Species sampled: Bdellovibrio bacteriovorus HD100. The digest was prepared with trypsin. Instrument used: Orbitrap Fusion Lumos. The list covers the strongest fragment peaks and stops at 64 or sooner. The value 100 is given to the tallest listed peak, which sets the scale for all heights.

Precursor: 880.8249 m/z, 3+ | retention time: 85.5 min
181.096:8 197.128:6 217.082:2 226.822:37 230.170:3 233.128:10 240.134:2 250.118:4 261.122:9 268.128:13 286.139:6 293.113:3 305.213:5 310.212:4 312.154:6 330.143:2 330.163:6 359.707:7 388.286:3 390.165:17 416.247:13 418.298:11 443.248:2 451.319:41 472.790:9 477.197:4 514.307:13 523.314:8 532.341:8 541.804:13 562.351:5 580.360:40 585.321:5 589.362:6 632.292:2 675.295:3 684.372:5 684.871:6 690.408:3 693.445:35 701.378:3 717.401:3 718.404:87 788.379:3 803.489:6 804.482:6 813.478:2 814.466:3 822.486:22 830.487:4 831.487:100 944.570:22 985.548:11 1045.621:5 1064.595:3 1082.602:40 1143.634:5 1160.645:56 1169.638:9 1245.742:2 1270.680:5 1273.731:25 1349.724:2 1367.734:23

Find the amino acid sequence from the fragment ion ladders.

Given a precursor m/z of 880.8249 and a charge of 3+, the neutral mass equals 2639.453 Da.

In the y series, reading runs from the C-terminus and begins at water plus a proton (19.018):
y1 451.319: +432.301 = K(+304.21)
y2 580.360: +129.041 = E
y3 693.445: +113.085 = L/I
y4 822.486: +129.041 = E
y5 985.548: +163.062 = Y
y6 1082.602: +97.054 = P
y7 1169.638: +87.036 = S
y8 1270.680: +101.042 = T
y9 1367.734: +97.054 = P
Step from the last y ion to MH+: 1272.73 = a gap that this step does not resolve

b ions: N-terminus first, starting mass one proton (1.007):
b1 418.298: +417.291 = L/I with the terminal +304.21
b2 532.341: +114.043 = N
b3 589.362: +57.021 = G
b4 718.404: +129.042 = E
b5 831.487: +113.083 = L/I
b6 944.570: +113.083 = L/I
b7 1045.621: +101.051 = T
b8 1160.645: +115.024 = D
b9 1273.731: +113.086 = L/I

The matching peptide is [TMTpro]-LNGEIITDLPTSPYELEK[TMTpro]; 2639.455 Da is its calculated mass. Caveat: nothing in these steps tells L from I.

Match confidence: 99%
Peaks accounted for: 831.487 is b5 | 718.404 is b4 | 1160.645 is b8 | 451.319 is y1 | 580.360 is y2 | 1082.602 is y6 | 693.445 is y3 | 1273.731 is b9 | 1367.734 is y9 | 944.570 is b6 | 822.486 is y4 | 390.165 is int(PYE) | 268.128 is int(PTS-H2O) | 541.804 is y6 2+ | 985.548 is y5 | 418.298 is b1 | 233.128 is int(PY-CO) | 1169.638 is y7 | 261.122 is int(PY) | 532.341 is b2 | 684.871 is y9 2+ 13C | 330.163 is int(ITD) | 589.362 is b3 | 803.489 is a5 | 804.482 is y4-H2O | 312.154 is int(ITD-H2O) | 286.139 is int(PTS) | 684.372 is y9 2+ | 1045.621 is b7 | 305.213 is whole tag | 1270.680 is y8 | 585.321 is y7 2+ | 562.351 is y2-H2O | 477.197 is int(SPYE) | 675.295 is int(PTSPYE) | 701.378 is b4-NH3 | 814.466 is b5-NH3 | 690.408 is a4 | 1064.595 is y6-H2O | 293.113 is int(YE) | 1245.742 is a9 | 813.478 is b5-H2O | 217.082 is int(TD) | 632.292 is int(PYELE) | 443.248 is int(IITD) | 1349.724 is y9-H2O